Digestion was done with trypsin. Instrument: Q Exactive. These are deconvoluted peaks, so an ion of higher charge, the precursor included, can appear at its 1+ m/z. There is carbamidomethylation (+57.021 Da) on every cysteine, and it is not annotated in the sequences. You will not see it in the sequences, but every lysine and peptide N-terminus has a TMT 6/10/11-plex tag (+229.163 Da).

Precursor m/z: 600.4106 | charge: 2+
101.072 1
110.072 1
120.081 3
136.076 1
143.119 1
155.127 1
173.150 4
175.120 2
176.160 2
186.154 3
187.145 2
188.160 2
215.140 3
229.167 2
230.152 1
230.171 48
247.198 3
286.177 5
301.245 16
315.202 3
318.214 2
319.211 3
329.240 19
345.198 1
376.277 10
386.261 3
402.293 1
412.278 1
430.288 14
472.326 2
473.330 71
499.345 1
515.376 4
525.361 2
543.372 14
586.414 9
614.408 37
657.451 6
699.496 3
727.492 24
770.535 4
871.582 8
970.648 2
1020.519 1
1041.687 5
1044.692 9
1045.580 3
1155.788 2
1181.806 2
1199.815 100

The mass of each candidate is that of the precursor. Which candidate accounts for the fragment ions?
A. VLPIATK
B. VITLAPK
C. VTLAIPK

Best fit: C

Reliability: 0.99
Peak labels:
m/z 376.277: y(1)
m/z 473.330: y(2)
m/z 586.414: y(3)
m/z 657.451: y(4)
m/z 770.535: y(5)
m/z 871.582: y(6)
m/z 329.240: b(1)
m/z 430.288: b(2)
m/z 543.372: b(3)
m/z 614.408: b(4)
m/z 727.492: b(5)
m/z 412.278: b(2)-H2O
m/z 525.361: b(3)-H2O
m/z 301.245: a(1)
m/z 402.293: a(2)
m/z 515.376: a(3)
m/z 699.496: a(5)
m/z 1199.815: parent
m/z 187.145: internal TL-CO
m/z 215.140: internal TL
m/z 286.177: internal TLA
m/z 230.171: cleaved tag